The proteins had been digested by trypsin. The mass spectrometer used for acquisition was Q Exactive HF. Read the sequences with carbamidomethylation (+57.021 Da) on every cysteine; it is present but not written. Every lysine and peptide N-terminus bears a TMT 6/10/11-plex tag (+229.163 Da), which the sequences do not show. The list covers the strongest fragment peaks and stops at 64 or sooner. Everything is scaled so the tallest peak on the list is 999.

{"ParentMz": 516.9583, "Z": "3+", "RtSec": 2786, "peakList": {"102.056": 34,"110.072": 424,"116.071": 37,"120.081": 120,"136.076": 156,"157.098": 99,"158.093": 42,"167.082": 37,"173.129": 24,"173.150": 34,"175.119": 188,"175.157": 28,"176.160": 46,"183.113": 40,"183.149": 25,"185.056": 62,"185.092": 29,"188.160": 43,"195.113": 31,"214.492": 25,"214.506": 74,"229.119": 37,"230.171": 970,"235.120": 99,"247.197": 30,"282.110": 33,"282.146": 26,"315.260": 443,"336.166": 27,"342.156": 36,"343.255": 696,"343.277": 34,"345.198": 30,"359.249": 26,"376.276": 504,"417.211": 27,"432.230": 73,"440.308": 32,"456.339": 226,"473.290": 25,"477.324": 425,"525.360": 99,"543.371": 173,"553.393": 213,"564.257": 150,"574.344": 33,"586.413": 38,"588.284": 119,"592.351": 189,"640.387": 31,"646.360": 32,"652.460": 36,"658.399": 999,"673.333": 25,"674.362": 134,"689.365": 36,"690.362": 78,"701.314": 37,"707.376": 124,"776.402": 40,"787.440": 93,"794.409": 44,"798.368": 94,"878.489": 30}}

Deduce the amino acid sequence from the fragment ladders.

Neutral mass 1547.853 Da (precursor m/z 516.9583, 3+).

The y series is read from the C-terminus and starts from water plus a proton (19.018):
y1 376.276: +357.258 = K(+229.16)
y2 477.324: +101.048 = T
y3 592.351: +115.027 = D
y4 707.376: +115.025 = D
y5 794.409: +87.033 = S
Taking the last y ion from MH+ leaves 754.45 = a gap, not read here

b series | from N-terminus | start H+ (1.007):
b1 343.255: +342.248 = L/I with the terminal +229.16
b2 456.339: +113.084 = L/I
b3 543.371: +87.032 = S
b4 658.399: +115.028 = D

Between the cleavages of b 658.399 and y 794.409, by the precursor mass: 97.06 = P

Match = ILSDPSDDTK, mass (calc.) = 1547.845 Da. These steps cannot tell L from I.

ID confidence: secure, 99%
Explained peaks:
ion	m/z
internal-PS-CO	157.098
internal-PS-H2O	167.082
internal-PS	185.092
cleaved tag	230.171
a1+	315.260
y7+++	336.166
b1+	343.255
y1-NH3+	359.249
y1+	376.276
b2+	456.339
y2+	477.324
b3-H2O+	525.360
b3+	543.371
y3-H2O+	574.344
y3+	592.351
b4-H2O+	640.387
b4+	658.399
y4-H2O+	689.365
y4+	707.376
y5-H2O+	776.402
y5+	794.409